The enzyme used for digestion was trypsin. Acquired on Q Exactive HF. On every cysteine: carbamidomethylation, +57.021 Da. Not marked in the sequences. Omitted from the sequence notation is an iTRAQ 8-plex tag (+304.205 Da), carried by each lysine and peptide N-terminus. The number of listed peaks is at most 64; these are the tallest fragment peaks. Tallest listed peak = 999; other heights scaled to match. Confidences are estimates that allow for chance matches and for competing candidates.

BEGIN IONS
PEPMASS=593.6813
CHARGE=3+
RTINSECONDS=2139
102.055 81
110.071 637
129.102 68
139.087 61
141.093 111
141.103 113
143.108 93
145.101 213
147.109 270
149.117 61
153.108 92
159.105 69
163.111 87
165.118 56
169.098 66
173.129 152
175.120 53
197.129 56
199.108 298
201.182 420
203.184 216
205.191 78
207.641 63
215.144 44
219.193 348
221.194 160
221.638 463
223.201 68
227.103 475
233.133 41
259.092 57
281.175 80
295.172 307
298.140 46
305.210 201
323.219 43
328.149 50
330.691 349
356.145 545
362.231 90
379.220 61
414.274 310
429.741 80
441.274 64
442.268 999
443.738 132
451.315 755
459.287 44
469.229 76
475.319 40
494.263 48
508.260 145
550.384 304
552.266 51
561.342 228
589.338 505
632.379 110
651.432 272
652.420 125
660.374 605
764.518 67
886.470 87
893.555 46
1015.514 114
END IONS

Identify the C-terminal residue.
Lysine, K.

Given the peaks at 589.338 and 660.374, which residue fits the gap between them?
Here the gap is 71.036, a match for alanine (A) with its residue mass of 71.037.

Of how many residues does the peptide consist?
A total of 10 residues.

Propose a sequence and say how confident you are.
HFAPEELTVK - 99%

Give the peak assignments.
imm. E 102.055
imm. H 110.071
AP-CO internal 141.103
AP internal 169.098
PE-CO internal 199.108
b1²⁺ 221.638
PE internal 227.103
EE internal 259.092
b2²⁺ 295.172
APE internal 298.140
cleaved tag 305.210
b3²⁺ 330.691
PEE internal 356.145
b4²⁺ 379.220
a1 414.274
b1 442.268
b5²⁺ 443.738
y1 451.315
PEEL internal 469.229
b6²⁺ 508.260
y2 550.384
a2 561.342
b2 589.338
a3 632.379
y3 651.432
b3 660.374
y4 764.518
b5 886.470
y5 893.555
b6 1015.514

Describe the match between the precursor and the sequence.
The m/z calculates to 593.6802, so the error is +1.8 ppm.